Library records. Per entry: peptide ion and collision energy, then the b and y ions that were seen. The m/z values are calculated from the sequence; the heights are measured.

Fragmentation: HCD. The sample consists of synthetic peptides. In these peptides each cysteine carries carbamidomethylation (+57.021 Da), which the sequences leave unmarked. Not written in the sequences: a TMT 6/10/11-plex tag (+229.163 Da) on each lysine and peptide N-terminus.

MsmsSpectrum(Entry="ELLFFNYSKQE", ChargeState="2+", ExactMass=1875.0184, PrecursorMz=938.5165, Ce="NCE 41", peak_list=[
    (359.213, 100, "b(1)"),
    (472.297, 72, "b(2)"),
    (585.381, 55, "b(3)"),
    (633.377, 9, "y(3)"),
    (720.409, 15, "y(4)"),
    (732.449, 27, "b(4)"),
    (879.518, 8, "b(5)"),
    (883.472, 6, "y(5)"),
    (993.561, 9, "b(6)"),
    (997.515, 5, "y(6)"),
    (1144.584, 4, "y(7)"),
    (1156.624, 2, "b(7)"),
    (1291.652, 3, "y(8)")
])

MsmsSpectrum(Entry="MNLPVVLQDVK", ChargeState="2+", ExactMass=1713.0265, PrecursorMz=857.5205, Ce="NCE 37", peak_list=[
    (361.211, 31, "b(1)"),
    (376.276, 48, "y(1)"),
    (475.254, 100, "b(2)"),
    (475.344, 71, "y(2)"),
    (588.338, 71, "b(3)"),
    (590.371, 22, "y(3)"),
    (685.390, 10, "b(4)"),
    (718.430, 22, "y(4)"),
    (784.459, 32, "b(5)"),
    (831.514, 28, "y(5)"),
    (883.527, 28, "b(6)"),
    (930.582, 19, "y(6)"),
    (996.611, 12, "b(7)"),
    (1029.651, 5, "y(7)"),
    (1124.670, 5, "b(8)"),
    (1126.703, 56, "y(8)"),
    (1239.697, 20, "b(9)"),
    (1338.765, 4, "b(10)"),
    (1353.830, 6, "y(10)")
])

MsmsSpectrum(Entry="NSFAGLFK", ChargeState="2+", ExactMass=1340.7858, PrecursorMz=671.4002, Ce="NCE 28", peak_list=[
    (344.213, 87, "b(1)"),
    (376.276, 81, "y(1)"),
    (431.245, 64, "b(2)"),
    (523.344, 75, "y(2)"),
    (578.314, 80, "b(3)"),
    (636.428, 15, "y(3)"),
    (649.351, 73, "b(4)"),
    (693.450, 100, "y(4)"),
    (706.372, 35, "b(5)"),
    (764.487, 87, "y(5)"),
    (819.456, 59, "b(6)"),
    (911.555, 37, "y(6)"),
    (966.525, 40, "b(7)"),
    (998.587, 72, "y(7)")
])

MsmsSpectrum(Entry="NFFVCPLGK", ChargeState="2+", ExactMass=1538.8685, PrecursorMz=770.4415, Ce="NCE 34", peak_list=[
    (344.213, 40, "b(1)"),
    (376.276, 21, "y(1)"),
    (433.297, 42, "y(2)"),
    (491.282, 47, "b(2)"),
    (638.350, 56, "b(3)"),
    (643.434, 100, "y(4)"),
    (737.418, 59, "b(4)"),
    (803.465, 87, "y(5)"),
    (897.449, 51, "b(5)"),
    (902.533, 35, "y(6)"),
    (1049.602, 28, "y(7)"),
    (1107.586, 11, "b(7)"),
    (1164.607, 7, "b(8)"),
    (1196.670, 22, "y(8)")
])

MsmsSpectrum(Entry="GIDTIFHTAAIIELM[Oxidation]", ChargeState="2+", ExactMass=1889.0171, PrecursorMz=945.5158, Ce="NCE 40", peak_list=[
    (166.053, 31, "y(1)"),
    (279.137, 16, "y(2)"),
    (287.192, 4, "b(1)"),
    (400.276, 7, "b(2)"),
    (507.285, 60, "b(7)++"),
    (515.303, 44, "b(3)"),
    (557.808, 80, "b(8)++"),
    (593.327, 47, "b(9)++"),
    (616.350, 45, "b(4)"),
    (628.845, 66, "b(10)++"),
    (685.388, 7, "b(11)++"),
    (729.434, 69, "b(5)"),
    (876.503, 100, "b(6)"),
    (1013.562, 7, "b(7)"),
    (1114.609, 2, "b(8)"),
    (1185.646, 2, "b(9)"),
    (1256.684, 2, "b(10)")
])

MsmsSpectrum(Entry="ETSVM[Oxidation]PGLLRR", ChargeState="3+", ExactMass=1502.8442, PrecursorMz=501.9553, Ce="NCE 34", peak_list=[
    (175.119, 50, "y(1)"),
    (331.220, 7, "y(2)"),
    (356.235, 71, "y(6)++"),
    (359.213, 7, "b(1)"),
    (429.753, 7, "y(7)++"),
    (444.304, 7, "y(3)"),
    (460.260, 7, "b(2)"),
    (547.292, 64, "b(3)"),
    (614.410, 7, "y(5)"),
    (646.361, 100, "b(4)"),
    (665.374, 21, "b(10)++"),
    (711.462, 36, "y(6)"),
    (793.396, 14, "b(5)")
])

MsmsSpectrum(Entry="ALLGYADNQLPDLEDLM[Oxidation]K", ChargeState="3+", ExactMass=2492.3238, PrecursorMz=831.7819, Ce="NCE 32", peak_list=[
    (262.159, 2, "y(2)++"),
    (301.207, 6, "b(1)"),
    (318.701, 2, "y(3)++"),
    (376.276, 28, "y(1)"),
    (414.291, 11, "b(2)"),
    (523.311, 24, "y(2)"),
    (527.375, 24, "b(3)"),
    (584.397, 36, "b(4)"),
    (603.318, 52, "y(8)++"),
    (636.395, 16, "y(3)"),
    (659.860, 5, "y(9)++"),
    (747.460, 62, "b(5)"),
    (751.422, 26, "y(4)"),
    (818.497, 41, "b(6)"),
    (880.465, 20, "y(5)"),
    (933.524, 38, "b(7)"),
    (993.549, 9, "y(6)"),
    (1047.567, 21, "b(8)"),
    (1108.576, 6, "y(7)"),
    (1175.626, 42, "b(9)"),
    (1205.629, 100, "y(8)"),
    (1288.710, 35, "b(10)"),
    (1318.713, 5, "y(9)")
])

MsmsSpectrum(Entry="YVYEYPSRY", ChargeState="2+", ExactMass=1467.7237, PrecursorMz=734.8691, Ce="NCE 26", peak_list=[
    (182.081, 3, "y(1)"),
    (338.182, 2, "y(2)"),
    (393.234, 52, "b(1)"),
    (492.302, 40, "b(2)"),
    (522.267, 28, "y(4)"),
    (644.332, 72, "b(8)++"),
    (655.365, 21, "b(3)"),
    (685.330, 86, "y(5)"),
    (784.408, 100, "b(4)"),
    (814.373, 12, "y(6)"),
    (947.471, 55, "b(5)"),
    (977.436, 33, "y(7)"),
    (1076.505, 37, "y(8)"),
    (1131.556, 7, "b(7)")
])